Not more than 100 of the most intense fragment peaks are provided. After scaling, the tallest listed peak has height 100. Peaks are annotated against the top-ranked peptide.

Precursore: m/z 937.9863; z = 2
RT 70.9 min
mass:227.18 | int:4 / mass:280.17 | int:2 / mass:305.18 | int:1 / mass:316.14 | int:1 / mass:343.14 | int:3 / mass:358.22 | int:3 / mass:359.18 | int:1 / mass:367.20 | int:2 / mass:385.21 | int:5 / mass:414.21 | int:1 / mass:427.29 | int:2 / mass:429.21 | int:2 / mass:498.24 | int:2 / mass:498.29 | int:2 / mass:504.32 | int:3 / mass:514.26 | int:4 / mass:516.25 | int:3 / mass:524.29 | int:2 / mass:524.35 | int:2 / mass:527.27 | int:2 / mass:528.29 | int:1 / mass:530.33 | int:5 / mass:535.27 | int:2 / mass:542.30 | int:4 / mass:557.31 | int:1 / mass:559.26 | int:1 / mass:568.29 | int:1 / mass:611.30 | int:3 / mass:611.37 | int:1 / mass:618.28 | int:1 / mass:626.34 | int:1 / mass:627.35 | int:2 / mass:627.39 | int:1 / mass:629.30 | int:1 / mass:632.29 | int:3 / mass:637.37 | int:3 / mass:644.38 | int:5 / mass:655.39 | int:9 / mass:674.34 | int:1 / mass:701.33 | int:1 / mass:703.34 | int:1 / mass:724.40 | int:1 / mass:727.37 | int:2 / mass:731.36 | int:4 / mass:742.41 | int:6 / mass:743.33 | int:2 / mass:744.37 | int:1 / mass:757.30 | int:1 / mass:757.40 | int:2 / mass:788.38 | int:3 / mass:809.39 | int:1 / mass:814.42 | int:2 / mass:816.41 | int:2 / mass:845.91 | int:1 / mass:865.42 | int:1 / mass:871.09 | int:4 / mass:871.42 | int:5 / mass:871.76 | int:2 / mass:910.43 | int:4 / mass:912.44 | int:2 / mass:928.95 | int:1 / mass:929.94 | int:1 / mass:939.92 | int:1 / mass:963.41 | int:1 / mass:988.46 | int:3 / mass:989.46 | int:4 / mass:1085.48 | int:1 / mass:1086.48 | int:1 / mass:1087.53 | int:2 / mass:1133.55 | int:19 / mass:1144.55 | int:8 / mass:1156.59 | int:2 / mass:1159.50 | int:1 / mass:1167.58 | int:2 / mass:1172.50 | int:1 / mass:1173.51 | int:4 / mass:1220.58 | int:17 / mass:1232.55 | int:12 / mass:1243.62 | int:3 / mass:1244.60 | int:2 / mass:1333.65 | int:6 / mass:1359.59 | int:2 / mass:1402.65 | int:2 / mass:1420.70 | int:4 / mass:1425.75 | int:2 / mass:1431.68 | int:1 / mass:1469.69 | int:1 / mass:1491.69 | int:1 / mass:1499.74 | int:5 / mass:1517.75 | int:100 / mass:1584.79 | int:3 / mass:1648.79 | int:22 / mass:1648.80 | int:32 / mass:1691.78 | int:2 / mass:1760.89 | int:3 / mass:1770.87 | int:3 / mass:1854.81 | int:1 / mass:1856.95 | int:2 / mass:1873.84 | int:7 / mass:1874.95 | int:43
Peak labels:
mz,ion
530.33,y5
1133.55,y10
1220.58,y11 +S
1333.65,y12 +L
1420.70,y13 +S
1517.75,y14 +P
1648.79,y15 +M
227.18,b2 +IL
358.22,b3 +M
542.30,b5 +PS
655.39,b6 +L
742.41,b7 +S
1402.65,b13
1156.59,y11-CH4SO
1499.74,y14-H2O
1584.79,y15-CH4SO
524.29,b5-H2O
637.37,b6-H2O
724.40,b7-H2O
627.39,a6
1874.95,parent
385.21,int PSLS
429.21,int LMPS
ID: ILMPSLSPTM(ox)EEGNIVK
Reliability: confident, 99%
Alternatives: none found
Mods: oxidation on M10; Elemental formula: C81H139N19O27S2; Calculated mass: 1873.9529 Da; Backbone bonds with an ion: 8 of 16; Source protein: Pyruvate dehydrogenase protein X component, mitochondrial (PDHX, O00330); Position in protein: 59-75; Precursor neutral mass: 1873.958 Da; Stretches of unproven order: P8-E12, N14-K17

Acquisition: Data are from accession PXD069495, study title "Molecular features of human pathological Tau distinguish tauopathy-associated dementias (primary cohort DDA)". Organism(s): Homo sapiens. The sample: material: cerebral cortex; clinical group: chronic traumatic encephalopathy; extract: sarkosyl-insoluble fraction. Protein cleavage by trypsin. Acquired on timsTOF Pro.